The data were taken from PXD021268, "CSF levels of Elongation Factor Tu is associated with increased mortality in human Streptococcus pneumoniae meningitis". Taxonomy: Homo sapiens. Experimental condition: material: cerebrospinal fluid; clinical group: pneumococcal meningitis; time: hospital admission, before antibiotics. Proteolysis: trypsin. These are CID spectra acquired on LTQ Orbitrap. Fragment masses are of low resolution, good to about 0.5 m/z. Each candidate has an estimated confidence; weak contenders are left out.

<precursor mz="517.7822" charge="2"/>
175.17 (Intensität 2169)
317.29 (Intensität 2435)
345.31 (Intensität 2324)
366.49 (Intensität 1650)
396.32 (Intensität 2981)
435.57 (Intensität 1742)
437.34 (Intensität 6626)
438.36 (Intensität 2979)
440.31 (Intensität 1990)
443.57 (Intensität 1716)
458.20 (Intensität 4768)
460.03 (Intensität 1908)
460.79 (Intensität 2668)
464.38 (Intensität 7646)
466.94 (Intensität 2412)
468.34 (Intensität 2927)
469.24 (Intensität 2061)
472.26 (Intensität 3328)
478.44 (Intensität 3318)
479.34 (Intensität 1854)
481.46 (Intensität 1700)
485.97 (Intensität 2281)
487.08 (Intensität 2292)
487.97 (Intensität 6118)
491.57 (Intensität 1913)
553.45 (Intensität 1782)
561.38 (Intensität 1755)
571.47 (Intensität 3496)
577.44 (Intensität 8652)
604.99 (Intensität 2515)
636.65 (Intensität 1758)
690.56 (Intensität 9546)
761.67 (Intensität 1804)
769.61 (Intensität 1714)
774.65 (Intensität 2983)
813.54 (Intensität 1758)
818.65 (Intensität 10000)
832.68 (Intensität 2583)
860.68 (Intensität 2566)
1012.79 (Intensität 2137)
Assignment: DTGALLFIGK, probability 99%
Chemical formula: C48H79N11O14; Theoretical neutral mass: 1033.5808 Da; Error: -29.9 ppm; Measured neutral mass: 1033.550 Da; Stretches of unproven order: D1-T2, I8-K10
Matched peaks:
- y3, 317.29
- b4, 345.31
- b5-H2O, 440.31
- b5, 458.20
- y4, 464.38
- b6-H2O, 553.45
- b6, 571.47
- y5, 577.44
- y6, 690.56
- y7, 761.67
- b8-H2O, 813.54
- y8, 818.65